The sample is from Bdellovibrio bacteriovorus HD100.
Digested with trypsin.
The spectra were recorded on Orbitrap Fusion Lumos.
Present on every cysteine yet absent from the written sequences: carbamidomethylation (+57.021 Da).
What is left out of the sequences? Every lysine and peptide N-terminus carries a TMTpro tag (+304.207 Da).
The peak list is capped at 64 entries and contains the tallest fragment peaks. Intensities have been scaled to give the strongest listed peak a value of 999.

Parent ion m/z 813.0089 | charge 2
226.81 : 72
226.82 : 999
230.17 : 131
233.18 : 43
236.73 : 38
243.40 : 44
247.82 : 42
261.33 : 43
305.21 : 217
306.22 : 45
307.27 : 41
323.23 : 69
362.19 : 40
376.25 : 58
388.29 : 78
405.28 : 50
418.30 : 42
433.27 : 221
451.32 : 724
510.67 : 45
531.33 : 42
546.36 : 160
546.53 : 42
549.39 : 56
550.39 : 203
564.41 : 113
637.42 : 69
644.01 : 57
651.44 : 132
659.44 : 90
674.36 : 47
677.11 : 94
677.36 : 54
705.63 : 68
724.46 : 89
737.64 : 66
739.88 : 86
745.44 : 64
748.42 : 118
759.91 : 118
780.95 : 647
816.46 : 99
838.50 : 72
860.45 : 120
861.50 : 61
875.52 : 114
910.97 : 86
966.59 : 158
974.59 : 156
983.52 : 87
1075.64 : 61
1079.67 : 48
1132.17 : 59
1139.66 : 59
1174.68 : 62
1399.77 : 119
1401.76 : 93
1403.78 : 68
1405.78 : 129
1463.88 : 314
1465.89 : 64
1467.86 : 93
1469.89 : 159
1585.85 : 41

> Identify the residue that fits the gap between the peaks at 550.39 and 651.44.
Subtraction gives 101.05, which matches the residue mass of threonine (T) (101.05).

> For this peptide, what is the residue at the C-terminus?
Lysine (K)

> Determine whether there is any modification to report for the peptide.
No.

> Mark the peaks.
[(451.32, "y_1 +K"), (550.39, "y_2 +V"), (651.44, "y_3 +T"), (966.59, "y_6 +SEV"), (1079.67, "y_7 +I"), (433.27, "b_1 +Q"), (546.36, "b_2 +L"), (659.44, "b_3 +I"), (875.52, "b_5 +SE"), (974.59, "b_6 +V"), (1075.64, "b_7 +T"), (1174.68, "b_8 +V"), (531.33, "y_7-H2O 2+"), (405.28, "a_1"), (305.21, "whole tag")]

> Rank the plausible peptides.
QLISEVTVK
Conf.: 0.99